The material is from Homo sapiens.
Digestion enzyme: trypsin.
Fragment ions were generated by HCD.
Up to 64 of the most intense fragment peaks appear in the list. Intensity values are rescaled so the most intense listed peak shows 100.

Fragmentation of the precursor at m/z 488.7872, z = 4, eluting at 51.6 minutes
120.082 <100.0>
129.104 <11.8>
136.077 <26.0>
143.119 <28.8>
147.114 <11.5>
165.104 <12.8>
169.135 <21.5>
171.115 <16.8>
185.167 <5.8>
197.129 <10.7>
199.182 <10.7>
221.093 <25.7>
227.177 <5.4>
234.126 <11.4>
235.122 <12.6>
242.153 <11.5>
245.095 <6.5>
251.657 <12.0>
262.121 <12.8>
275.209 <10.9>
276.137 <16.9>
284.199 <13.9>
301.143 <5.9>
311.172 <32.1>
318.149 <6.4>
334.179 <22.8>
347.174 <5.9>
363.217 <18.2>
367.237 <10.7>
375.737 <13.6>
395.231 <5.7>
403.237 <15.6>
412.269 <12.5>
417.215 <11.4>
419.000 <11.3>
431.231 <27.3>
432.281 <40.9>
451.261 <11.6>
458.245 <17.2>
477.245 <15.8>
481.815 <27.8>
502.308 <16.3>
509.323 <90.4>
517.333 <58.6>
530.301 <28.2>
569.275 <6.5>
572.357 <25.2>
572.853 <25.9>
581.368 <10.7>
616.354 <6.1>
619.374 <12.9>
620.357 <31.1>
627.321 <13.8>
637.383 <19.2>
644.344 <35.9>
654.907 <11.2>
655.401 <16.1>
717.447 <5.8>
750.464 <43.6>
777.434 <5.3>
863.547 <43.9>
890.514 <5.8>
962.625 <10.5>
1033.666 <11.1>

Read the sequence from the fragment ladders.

The neutral mass calculated from the precursor m/z 488.7872 and charge 4+ is 1951.120 Da.

y series, C-terminal residue first, counted from water plus a proton (19.018):
y1 147.114: +128.096 = K
y2 275.209: +128.095 = K
y3 412.269: +137.060 = H
y4 509.323: +97.054 = P
y5 637.383: +128.060 = Q
y6 750.464: +113.081 = L/I
y7 863.547: +113.083 = L/I
y8 962.625: +99.078 = V
y9 1033.666: +71.041 = A
Beyond the last y ion, up to the whole peptide (MH+): 918.46 = residues left unassigned

b ions: N-terminus first, starting mass one proton (1.007):
b2 221.093: +220.086 = a gap that could be G + Y
b3 334.179: +113.086 = L/I
b4 431.231: +97.052 = P
b5 530.301: +99.070 = V
b6 644.344: +114.043 = N

b 644.344 plus y 1033.666 differs from the neutral mass plus two protons by 275.12 = a gap that could be F + Q, or K + M(+15.99)

From these steps alone: {220.086}LPVN{275.12}AVLLQPHKK. Read L as L or I.

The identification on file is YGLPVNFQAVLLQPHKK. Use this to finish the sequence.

YG accounts for the 220.086 gap (calc. 220.085).
FQ accounts for the 275.12 gap (calc. 275.127).
Total: 1951.104 Da calculated, 1951.120 Da from the precursor.

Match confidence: 0.99
Marked peaks: 120.082 = immonium F, 509.323 = y4+, 517.333 = y9++, 863.547 = y7+, 750.464 = y6+, 432.281 = y7++, 644.344 = b6+, 311.172 = PVN internal, 620.357 = y5-NH3+, 143.119 = GL-CO internal, 530.301 = b5+, 481.815 = y8++, 431.231 = b4+, 136.077 = immonium Y, 572.853 = y10-NH3++, 221.093 = b2+, 334.179 = b3+, 169.135 = PV-CO internal, 637.383 = y5+, 363.217 = PHK internal, 458.245 = PVNF internal, 276.137 = FQ internal, 171.115 = GL internal, 502.308 = a5+, 403.237 = a4+, 284.199 = AVL internal, 627.321 = b6-NH3+, 375.737 = y6++, 262.121 = NF internal, 235.122 = PH internal, 412.269 = y3+, 129.104 = y1-H2O+, 242.153 = LQ internal, 147.114 = y1+, 234.126 = NF-CO internal, 1033.666 = y9+, 275.209 = y2+, 197.129 = PV internal, 581.368 = y10++, 367.237 = GLPV internal, 199.182 = LL-CO internal, 962.625 = y8+, 616.354 = a6+, 347.174 = FQA internal, 227.177 = LL internal